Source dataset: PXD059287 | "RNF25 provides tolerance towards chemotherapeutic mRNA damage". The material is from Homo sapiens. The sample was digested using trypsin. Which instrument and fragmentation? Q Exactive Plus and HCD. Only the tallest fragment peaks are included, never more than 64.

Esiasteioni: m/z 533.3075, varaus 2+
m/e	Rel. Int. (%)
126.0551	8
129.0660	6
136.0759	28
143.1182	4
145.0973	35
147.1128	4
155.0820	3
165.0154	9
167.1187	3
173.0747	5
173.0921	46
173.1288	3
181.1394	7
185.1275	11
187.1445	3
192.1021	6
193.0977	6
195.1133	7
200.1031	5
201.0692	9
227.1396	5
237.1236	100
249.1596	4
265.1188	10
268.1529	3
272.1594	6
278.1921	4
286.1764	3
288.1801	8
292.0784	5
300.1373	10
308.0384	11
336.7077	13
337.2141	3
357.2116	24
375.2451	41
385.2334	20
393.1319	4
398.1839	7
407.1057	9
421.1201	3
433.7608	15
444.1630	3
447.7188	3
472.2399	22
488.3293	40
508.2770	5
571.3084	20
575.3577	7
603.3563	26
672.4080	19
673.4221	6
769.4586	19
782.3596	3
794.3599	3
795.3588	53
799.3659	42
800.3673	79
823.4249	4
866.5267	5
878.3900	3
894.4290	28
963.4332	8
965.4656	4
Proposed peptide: GAAPPPPPVPR(+10.01) - favoured, 80% or none of these - outside chance, 20%
Fragment assignments:
129.0660  b2
167.1187  y1-H2O
185.1275  y1
200.1031  b3
288.1801  y5²⁺
336.7077  y6²⁺
385.2334  y7²⁺
433.7608  y8²⁺
575.3577  y5
672.4080  y6
769.4586  y7